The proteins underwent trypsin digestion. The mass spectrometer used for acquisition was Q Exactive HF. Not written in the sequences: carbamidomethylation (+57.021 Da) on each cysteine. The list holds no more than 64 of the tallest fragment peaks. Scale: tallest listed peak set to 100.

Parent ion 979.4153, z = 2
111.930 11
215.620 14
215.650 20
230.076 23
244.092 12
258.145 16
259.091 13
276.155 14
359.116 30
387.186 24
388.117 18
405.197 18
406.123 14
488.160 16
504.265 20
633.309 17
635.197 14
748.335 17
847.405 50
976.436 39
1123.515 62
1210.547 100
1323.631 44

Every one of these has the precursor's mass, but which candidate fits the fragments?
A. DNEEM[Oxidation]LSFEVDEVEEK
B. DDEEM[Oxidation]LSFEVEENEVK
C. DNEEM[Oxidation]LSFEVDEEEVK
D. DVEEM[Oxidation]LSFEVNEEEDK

(A)

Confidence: secure, 99%
Fragment matches:
- 276.155: y2
- 405.197: y3
- 504.265: y4
- 633.309: y5
- 748.335: y6
- 847.405: y7
- 976.436: y8
- 1123.515: y9
- 1210.547: y10
- 1323.631: y11
- 230.076: b2
- 359.116: b3
- 488.160: b4
- 635.197: b5
- 258.145: y2-H2O
- 387.186: y3-H2O
- 244.092: int(NE)
- 259.091: int(EE)